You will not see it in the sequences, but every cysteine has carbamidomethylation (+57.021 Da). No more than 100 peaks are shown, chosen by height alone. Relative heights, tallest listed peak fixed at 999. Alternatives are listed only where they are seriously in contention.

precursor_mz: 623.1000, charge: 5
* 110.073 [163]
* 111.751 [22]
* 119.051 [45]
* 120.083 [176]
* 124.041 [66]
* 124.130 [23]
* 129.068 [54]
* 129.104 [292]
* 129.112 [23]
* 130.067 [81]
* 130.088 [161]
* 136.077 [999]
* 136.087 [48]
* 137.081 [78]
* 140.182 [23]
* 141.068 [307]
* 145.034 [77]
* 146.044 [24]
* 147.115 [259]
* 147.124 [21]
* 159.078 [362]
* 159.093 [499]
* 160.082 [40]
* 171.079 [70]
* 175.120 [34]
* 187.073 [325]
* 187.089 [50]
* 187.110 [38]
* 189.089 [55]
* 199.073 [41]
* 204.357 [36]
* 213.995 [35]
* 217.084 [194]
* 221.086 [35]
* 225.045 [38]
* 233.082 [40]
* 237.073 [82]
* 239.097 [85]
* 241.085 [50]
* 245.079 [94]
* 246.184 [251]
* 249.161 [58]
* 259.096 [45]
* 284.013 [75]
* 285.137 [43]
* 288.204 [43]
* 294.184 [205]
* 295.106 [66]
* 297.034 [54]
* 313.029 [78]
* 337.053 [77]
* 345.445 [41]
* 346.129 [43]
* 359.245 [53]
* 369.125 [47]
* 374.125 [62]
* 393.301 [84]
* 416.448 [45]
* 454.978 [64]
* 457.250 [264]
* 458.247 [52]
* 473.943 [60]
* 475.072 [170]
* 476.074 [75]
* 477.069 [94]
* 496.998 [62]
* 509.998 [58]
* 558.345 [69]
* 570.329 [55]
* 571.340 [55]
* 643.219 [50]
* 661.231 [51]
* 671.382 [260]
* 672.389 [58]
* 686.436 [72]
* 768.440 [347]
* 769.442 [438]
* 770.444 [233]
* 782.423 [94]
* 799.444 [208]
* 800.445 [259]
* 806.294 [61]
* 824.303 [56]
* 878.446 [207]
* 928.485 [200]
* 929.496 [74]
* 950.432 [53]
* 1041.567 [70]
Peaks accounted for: y1 = 147.115, y2 = 294.184, y3 = 457.250, y4 = 570.329, y5 = 671.382, y6 = 799.444, y7 = 928.485, y8 = 1041.567, b1 = 141.068, y1-H2O = 129.104, y1-NH3 = 130.088, y6-NH3 = 782.423, int ETD = 346.129, int DEE = 374.125, immonium F = 120.083, immonium Y = 136.077, immonium W = 159.093, immonium Y iso1 = 137.081, y5 iso1 = 672.389, y7 iso1 = 929.496
Proposed peptide: (+43.01)-PVYAWKGETDEEYLWCIEQTLYFK
Reliability: probable
Modifications: carbamylation on the N-terminus; Calculated monoisotopic mass: 3110.4372 Da; Precursor mass error: +8.5 ppm; Protein match: Adenosylhomocysteinase (AHCY, P23526); Protein positions: 98-121; Observed mass: 3110.464 Da; Order not fixed by the main ion series: V2-C16

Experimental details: Derived from Homo sapiens. For these spectra the fragmentation method was HCD.